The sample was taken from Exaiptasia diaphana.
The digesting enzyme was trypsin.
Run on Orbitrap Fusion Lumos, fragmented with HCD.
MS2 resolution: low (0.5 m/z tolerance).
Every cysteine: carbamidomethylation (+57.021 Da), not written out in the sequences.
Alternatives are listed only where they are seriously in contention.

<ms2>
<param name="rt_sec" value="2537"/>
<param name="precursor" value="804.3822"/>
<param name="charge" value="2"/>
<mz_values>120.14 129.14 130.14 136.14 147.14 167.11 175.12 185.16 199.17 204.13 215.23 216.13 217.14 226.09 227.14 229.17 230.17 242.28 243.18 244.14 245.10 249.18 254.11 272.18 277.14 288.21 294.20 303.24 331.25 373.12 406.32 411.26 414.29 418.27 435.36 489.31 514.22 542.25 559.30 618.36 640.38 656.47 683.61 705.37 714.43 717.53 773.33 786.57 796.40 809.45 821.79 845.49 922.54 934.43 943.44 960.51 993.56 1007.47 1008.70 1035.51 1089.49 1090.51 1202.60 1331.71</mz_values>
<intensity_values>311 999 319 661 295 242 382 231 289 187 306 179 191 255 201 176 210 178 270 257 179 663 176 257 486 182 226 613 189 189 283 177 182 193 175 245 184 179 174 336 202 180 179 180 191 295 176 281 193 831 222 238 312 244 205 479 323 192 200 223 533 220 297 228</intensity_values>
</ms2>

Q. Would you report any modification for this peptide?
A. No, there is none to report.

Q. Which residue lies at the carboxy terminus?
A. That is arginine (R).

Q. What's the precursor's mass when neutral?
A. Applying (m/z − 1.00728) × 2 yields 1606.750 Da.

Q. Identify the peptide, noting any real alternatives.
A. YLEIEDQVEADQR
P(correct): 99%

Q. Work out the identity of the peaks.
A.
mz,ion
175.12,y1
249.18,a2
277.14,b2
303.24,y2
406.32,b3
418.27,y3
489.31,y4
618.36,y5
717.53,y6
845.49,y7
943.44,y8-NH3
960.51,y8
1089.49,y9
1090.51,y9+i
1202.60,y10
1331.71,y11

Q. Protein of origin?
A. RH1 domain-containing protein (A0A913XWW8), residues 109 to 121.